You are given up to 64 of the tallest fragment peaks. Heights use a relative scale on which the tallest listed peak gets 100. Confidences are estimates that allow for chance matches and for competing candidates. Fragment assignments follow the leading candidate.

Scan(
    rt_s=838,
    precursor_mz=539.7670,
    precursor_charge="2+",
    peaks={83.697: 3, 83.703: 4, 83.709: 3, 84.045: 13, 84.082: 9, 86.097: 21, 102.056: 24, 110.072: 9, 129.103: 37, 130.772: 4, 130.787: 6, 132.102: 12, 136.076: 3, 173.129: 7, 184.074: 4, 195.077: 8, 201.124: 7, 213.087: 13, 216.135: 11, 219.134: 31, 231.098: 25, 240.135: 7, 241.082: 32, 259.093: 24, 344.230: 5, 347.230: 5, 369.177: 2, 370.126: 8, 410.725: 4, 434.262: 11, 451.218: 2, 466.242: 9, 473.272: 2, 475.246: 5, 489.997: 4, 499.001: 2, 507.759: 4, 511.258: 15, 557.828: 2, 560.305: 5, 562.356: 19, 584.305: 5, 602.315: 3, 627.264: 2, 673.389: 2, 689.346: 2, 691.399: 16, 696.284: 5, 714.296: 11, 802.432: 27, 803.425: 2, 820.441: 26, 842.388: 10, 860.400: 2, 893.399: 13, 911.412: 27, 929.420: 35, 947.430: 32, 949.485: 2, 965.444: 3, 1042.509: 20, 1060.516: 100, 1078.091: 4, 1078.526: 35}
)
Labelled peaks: 132.102 y1 +L | 219.134 y2 +S | 347.230 y3 +K | 434.262 y4 +S | 562.356 y5 +K | 691.399 y6 +E | 820.441 y7 +E | 410.725 y7 2+ | 949.485 y8 +E | 475.246 y8 2+ | 259.093 b2 +EE | 860.400 b7 | 947.430 b8 +S | 201.124 y2-H2O | 673.389 y6-H2O | 802.432 y7-H2O | 466.242 y8-H2O 2+ | 241.082 b2-H2O | 370.126 b3-H2O | 627.264 b5-H2O | 714.296 b6-H2O | 842.388 b7-H2O | 929.420 b8-H2O | 102.056 a1 | 231.098 a2 | 1078.526 precursor | 216.135 int KS | 344.230 int KSK | 473.272 int EKSK | 84.045 imm(E-H2O) | 84.082 imm(K-NH3) | 86.097 imm(L/I)
Ranked matches:
1. EEEEKSKSL, secure, 99%
Modifications: none; Error: +0.4 ppm; Intensity explained: 59%; Bonds covered: 8 of 8; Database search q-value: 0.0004; Protein match: Myosin-9 (MYH9, P35579); Location: 1010-1018

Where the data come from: The sample derives from Homo sapiens. The sample: material: ovarian tumor tissue; clinical group: high-grade serous ovarian carcinoma; extract: MHC class I immunoprecipitated peptides (W6/32). Sample preparation did not include digestion with a protease. Recorded on Q Exactive HF.